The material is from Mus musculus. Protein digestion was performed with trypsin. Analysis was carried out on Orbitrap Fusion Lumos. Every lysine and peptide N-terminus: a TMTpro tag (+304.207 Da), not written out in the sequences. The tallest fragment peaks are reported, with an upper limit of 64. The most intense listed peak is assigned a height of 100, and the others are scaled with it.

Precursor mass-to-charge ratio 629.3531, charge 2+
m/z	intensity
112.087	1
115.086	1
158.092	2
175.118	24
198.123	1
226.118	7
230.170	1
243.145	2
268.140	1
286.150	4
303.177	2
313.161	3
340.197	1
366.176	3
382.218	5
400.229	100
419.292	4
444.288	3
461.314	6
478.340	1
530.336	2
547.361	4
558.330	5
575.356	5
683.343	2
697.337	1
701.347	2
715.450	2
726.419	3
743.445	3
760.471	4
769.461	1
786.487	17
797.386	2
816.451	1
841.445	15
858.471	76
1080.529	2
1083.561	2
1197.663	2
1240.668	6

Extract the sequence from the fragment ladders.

With m/z 629.3531 and charge 2+, the precursor has a neutral mass of 1256.692 Da.

Start at 19.018 (water plus a proton) and follow the y series from the C-terminus:
y1 175.118: +156.100 = R
y2 303.177: +128.059 = Q
y3 400.229: +97.052 = P
y(n) 683.343: +283.114 = a mass that would fit P + W
y(n) 797.386: +114.043 = N
Gap between the last y ion and the whole peptide (MH+): 460.31 = R with the terminal +304.21

b series from the N-terminal end, starting value H+ (1.007):
b1 461.314: +460.307 = R with the terminal +304.21
b2 575.356: +114.042 = N
b4 743.445: +168.089 = a mass that would fit A + P
b5 858.471: +115.026 = D
The last b ion falls 381.22 short of MH+ minus water, which corresponds to a stretch that the mass alone does not identify

Reading, N- to C-terminus: RN[gap 168.089]DPQR (unresolved stretches are given as masses).

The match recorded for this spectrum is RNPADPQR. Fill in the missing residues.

168.089 Da is PA, whose residues add up to 168.090.
The peptide's calculated mass is 1256.691 Da.

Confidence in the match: high
Annotated peaks:
  175.118 y1
  303.177 y2
  400.229 y3
  683.343 y6
  797.386 y7
  461.314 b1
  575.356 b2
  743.445 b4
  858.471 b5
  158.092 y1-NH3
  286.150 y2-NH3
  382.218 y3-H2O
  558.330 b2-NH3
  726.419 b4-NH3
  841.445 b5-NH3
  547.361 a2
  715.450 a4
  198.123 PQ-CO internal
  226.118 PQ internal
  112.087 imm(R-NH3)